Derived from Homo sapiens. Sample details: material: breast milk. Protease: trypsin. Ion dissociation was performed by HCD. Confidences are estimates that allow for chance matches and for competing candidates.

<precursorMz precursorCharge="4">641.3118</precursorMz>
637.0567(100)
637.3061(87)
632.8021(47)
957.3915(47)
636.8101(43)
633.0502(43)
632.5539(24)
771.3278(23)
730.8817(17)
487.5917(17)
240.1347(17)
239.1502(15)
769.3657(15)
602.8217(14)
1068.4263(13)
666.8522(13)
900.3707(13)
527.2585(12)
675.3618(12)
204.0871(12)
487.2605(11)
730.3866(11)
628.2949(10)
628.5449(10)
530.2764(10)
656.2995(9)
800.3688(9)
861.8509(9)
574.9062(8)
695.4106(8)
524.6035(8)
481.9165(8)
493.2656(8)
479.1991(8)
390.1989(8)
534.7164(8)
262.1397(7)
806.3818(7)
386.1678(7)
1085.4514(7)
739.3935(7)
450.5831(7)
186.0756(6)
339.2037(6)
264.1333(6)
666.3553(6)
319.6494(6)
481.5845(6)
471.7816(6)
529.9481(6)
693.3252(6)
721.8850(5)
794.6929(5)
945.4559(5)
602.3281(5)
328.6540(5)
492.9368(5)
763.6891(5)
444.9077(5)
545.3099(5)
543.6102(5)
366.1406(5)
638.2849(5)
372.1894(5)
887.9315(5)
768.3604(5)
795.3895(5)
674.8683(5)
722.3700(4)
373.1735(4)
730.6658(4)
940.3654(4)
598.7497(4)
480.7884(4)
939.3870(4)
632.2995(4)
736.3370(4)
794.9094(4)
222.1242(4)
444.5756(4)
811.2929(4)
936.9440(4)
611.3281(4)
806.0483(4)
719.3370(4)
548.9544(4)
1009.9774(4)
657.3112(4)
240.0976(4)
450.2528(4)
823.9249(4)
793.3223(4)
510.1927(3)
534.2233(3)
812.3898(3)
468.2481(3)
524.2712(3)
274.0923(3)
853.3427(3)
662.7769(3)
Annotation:
ion	m/z
y2 +DK	262.14
y3 +Q	390.20
y4 +H	527.26
y4 2+	264.13
y5 +E	656.30
y5 2+	328.65
y6 +D	771.33
y6 2+	386.17
y7 +E	900.37
y8 +G	957.39
y8 2+	479.20
y9 +Q	1085.45
y13 2+	793.32
y14 2+ +H	861.85
y14 3+	574.91
y17 3+ +KVK	693.33
y18 3+ +E	736.34
y19 3+ +V	769.37
b10 2+	611.33
b11 2+ +Q	675.36
b11 3+	450.58
b12 2+ +Q	739.39
b12 3+	493.27
b20 3+	806.05
y3-H2O	372.19
y3-NH3	373.17
y5-H2O	638.28
y5-H2O 2+	319.65
y8-H2O	939.39
y8-NH3	940.37
y9-NH3	1068.43
y9-H2O 2+	534.22
y9-NH3 2+	534.72
y10-NH3 2+	598.75
y11-NH3 2+	662.78
y14-NH3 2+	853.34
b2-H2O	239.15
b2-NH3	240.13
b3-NH3	339.20
b4-NH3	468.25
b6-NH3	695.41
b8-NH3 2+	480.79
b9-NH3 2+	545.31
b10-H2O 2+	602.33
b10-NH3 2+	602.82
b11-H2O 2+	666.36
b11-NH3 2+	666.85
b12-H2O 2+	730.39
b12-NH3 2+	730.88
b13-NH3 2+	794.91
b16-NH3 2+	945.46
b17-NH3 2+	1009.98
p-H2O 4+	636.81
p-NH3 4+	637.06
internal HEDQ	510.19
p-NH3 4+ 13C	637.31
b20 3+ 13C	806.38
Candidate: QKVEKVKHEDQQQGEDEHQDK
Est. probability: 99%
Other contenders: nothing close
Molecular formula: C105H168N34O41
Calculated monoisotopic mass: 2561.2106 Da
Explained intensity: 66%
Bonds covered: 16 of 20
Neutral mass: 2561.218 Da
Order not shown by the fragments: Q1-K2, K5-K7, E9-D10